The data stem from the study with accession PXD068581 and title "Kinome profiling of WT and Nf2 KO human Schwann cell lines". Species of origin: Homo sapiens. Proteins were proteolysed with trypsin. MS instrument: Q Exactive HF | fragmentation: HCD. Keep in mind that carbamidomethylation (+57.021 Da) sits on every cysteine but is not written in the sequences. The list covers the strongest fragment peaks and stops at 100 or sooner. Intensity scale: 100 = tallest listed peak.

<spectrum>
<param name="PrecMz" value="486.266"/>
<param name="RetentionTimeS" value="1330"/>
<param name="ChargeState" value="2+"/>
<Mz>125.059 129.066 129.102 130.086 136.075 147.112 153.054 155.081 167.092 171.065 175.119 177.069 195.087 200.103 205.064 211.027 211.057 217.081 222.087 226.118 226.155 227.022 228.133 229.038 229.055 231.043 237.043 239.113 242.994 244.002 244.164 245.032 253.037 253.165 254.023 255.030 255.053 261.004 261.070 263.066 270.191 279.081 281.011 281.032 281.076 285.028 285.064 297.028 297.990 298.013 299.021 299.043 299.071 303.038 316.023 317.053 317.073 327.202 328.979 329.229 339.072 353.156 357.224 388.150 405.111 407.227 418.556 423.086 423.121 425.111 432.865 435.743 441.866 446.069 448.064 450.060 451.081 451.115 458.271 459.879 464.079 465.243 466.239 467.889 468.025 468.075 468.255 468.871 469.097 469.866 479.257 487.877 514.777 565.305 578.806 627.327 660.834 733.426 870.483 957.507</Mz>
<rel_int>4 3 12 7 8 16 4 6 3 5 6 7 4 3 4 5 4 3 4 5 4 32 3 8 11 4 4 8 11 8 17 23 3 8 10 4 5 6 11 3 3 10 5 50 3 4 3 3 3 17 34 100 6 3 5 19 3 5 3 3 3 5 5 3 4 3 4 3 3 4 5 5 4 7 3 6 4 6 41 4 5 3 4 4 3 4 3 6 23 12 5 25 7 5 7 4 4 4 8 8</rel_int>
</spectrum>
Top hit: THNLVYPK (good)
Mods: none; Matched intensity: 12%; Backbone bonds with an ion: 7 of 7; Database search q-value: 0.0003; Source protein: Serine/threonine-protein kinase D3 (PRKD3, O94806); Position in protein: 868-875; Organism: Homo sapiens; Precursor neutral mass: 970.517 Da; Residues the ladder does not order: none
Matched peaks: y1 = 147.112; y2 = 244.164; y3 = 407.227; y6 = 733.426; y7 = 870.483; y7^2 = 435.743; b2 = 239.113; b3 = 353.156; b4 = 466.239; b5 = 565.305; y1-18 = 129.102; y1-17 = 130.086; y2-18 = 226.155; imm. Y = 136.075